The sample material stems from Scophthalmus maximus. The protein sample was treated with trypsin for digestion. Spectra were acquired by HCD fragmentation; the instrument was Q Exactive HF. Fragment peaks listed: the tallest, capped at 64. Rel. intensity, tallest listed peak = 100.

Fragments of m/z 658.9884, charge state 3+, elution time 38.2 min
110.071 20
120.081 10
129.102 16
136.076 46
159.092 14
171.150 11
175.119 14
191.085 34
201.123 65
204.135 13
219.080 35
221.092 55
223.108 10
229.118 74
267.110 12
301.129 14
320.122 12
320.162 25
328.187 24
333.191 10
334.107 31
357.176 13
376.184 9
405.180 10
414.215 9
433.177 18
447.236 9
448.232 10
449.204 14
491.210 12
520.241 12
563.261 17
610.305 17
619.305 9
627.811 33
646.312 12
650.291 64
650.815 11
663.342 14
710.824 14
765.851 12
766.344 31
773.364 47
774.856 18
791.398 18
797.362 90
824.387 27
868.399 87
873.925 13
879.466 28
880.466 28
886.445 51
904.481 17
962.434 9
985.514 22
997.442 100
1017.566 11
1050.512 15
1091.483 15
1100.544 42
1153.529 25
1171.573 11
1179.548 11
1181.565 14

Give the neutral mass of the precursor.
Applying (m/z − 1.00728) × 3 yields 1973.943 Da.

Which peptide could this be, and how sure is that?
* DLVVQETVEDIDKN[Deamidated]GDGK (confident, 99%)

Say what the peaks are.
mz,ion
204.14,y2
376.18,y4
491.21,y5
619.31,y6
962.43,y9
1091.48,y10
646.31,y12^2
710.82,y13^2
774.86,y14^2
824.39,y15^2
873.93,y16^2
229.12,b2
328.19,b3
129.10,y1-H2O
765.85,y14-H2O^2
766.34,y14-NH3^2
201.12,a2
357.18,int(VQE)

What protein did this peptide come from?
EF-hand domain-containing protein (F2P81_014477, A0A6A4SG01), residues 326 to 343 (not unique: other genes encoding it, 2).

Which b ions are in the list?
b2 and b3.

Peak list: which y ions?
y2, y4, y5, y6, y9, y10, y12, y13, y14, y15 and y16.

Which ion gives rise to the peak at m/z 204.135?
The m/z 204.135 peak is y2, meaning the last 2 residues (GK), charge 1+.